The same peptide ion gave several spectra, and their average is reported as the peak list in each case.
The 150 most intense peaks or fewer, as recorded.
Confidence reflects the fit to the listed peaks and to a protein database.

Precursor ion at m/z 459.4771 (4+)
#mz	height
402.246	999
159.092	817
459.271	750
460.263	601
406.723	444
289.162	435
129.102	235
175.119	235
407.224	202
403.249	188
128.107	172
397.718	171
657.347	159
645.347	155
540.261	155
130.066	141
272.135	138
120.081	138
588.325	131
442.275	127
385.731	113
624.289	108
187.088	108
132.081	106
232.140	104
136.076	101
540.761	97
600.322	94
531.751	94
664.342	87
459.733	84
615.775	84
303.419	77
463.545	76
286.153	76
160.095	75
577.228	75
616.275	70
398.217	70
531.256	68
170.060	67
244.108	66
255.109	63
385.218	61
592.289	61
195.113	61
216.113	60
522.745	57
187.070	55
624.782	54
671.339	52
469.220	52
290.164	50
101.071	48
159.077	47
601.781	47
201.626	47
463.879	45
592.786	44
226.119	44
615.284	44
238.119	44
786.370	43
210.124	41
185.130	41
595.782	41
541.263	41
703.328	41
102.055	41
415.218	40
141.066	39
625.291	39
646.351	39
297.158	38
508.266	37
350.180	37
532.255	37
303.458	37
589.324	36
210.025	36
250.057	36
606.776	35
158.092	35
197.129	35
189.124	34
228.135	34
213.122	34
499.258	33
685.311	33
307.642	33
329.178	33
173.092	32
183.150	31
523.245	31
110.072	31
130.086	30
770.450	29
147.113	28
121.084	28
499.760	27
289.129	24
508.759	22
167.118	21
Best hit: ADKM[Oxidation]DLRESQGWLNR (prob. 99%)
Calculated monoisotopic mass: 1833.8792 Da
Intensity explained: 43%
Cleavages seen: 8 of 14
Species: Escherichia coli
Order not fixed by the main ion series: A1-D2, K3-D5, L6-S9
Explained peaks:
m/z 101.071: Imm-Q
m/z 102.055: Imm-E
m/z 159.077: a2
m/z 159.092: Imm-W
m/z 160.095: Imm-W M+1
m/z 175.119: y1
m/z 187.070: b2
m/z 201.626: y3^2+
m/z 216.113: internal-GW-28
m/z 228.135: internal-LN
m/z 244.108: internal-GW
m/z 272.135: y2-17
m/z 286.153: y4-17^2+
m/z 289.162: y2
m/z 290.164: y2 M+1
m/z 297.158: b3-18
m/z 385.218: y3-17
m/z 402.246: y3
m/z 403.249: y3 M+1
m/z 522.745: b9-18^2+
m/z 523.245: b9-18^2+ M+1
m/z 531.751: b9^2+
m/z 532.255: internal-M[Oxidation]DLR
m/z 577.228: b5
m/z 588.325: y4
m/z 589.324: y4 M+1
m/z 595.782: b10^2+
m/z 615.284: b11-18^2+
m/z 615.775: b11-17^2+
m/z 616.275: b11-17^2+ M+1
m/z 624.289: b11^2+
m/z 624.782: b11^2+ M+1
m/z 625.291: b11^2+ M+2
m/z 645.347: y5
m/z 646.351: y5 M+1

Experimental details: The sample was prepared from Escherichia coli. These are HCD spectra.